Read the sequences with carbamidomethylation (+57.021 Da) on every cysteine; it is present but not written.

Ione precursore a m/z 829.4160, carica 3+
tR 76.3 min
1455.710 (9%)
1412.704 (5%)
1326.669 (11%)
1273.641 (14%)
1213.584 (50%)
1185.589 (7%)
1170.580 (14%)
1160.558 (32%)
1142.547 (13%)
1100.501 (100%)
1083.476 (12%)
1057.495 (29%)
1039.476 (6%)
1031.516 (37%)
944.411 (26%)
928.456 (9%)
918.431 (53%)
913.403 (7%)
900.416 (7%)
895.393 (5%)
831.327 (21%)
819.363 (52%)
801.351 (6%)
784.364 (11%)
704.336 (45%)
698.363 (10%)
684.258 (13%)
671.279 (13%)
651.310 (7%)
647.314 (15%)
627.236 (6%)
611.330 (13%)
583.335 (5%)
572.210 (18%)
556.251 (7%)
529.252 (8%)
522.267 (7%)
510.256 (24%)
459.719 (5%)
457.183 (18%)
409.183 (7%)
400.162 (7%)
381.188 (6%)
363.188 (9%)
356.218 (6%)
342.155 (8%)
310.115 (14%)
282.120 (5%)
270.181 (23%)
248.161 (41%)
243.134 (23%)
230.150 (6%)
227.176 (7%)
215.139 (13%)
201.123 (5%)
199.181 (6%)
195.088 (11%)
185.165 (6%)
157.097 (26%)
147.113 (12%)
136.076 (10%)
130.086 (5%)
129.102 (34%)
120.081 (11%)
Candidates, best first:
  (+43.01)-LLFGHSTEGDILELVDGHFDTK - 99%
From protein: Enolase-phosphatase E1 (ENOPH1, Q9UHY7); Measured neutral mass: 2485.226 Da; Order not shown by the fragments: F3-H5, T7-E8, G9-D10
Peak labels:
m/z 120.081: imm F
m/z 129.102: a1+
m/z 130.086: y1-NH3+
m/z 147.113: y1+
m/z 157.097: b1+
m/z 195.088: int GH
m/z 199.181: int IL-CO
m/z 215.139: int LE-CO
m/z 227.176: int IL
m/z 230.150: y2-H2O+
m/z 243.134: int LE
m/z 248.161: y2+
m/z 270.181: b2+
m/z 282.120: int GHS
m/z 310.115: int DGH
m/z 342.155: int FGH
m/z 356.218: int ILE
m/z 363.188: y3+
m/z 400.162: int HFD
m/z 409.183: int VDGH
m/z 457.183: int DGHF
m/z 459.719: y8++
m/z 510.256: y4+
m/z 583.335: a5+
m/z 611.330: b5+
m/z 647.314: y5+
m/z 698.363: b6+
m/z 704.336: y6+
m/z 801.351: y7-H2O+
m/z 819.363: y7+
m/z 900.416: y8-H2O+
m/z 918.431: y8+
m/z 928.456: b8+
m/z 1031.516: y9+
m/z 1100.501: b10+
m/z 1142.547: y10-H2O+
m/z 1160.558: y10+
m/z 1185.589: a11+
m/z 1213.584: b11+
m/z 1273.641: y11+
m/z 1326.669: b12+
m/z 1455.710: b13+

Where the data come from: The specimen is from Homo sapiens. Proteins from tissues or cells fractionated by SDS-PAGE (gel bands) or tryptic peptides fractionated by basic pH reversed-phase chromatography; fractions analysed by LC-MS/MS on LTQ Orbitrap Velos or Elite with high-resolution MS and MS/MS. The sample: clinical group: histologically normal; time: adult; material: natural killer cells; extract: basic reversed-phase peptide fractionation; method: basic reversed-phase fractionation, LTQ Orbitrap Elite; fraction: 21. The protease used was trypsin. For these spectra the fragmentation method was HCD.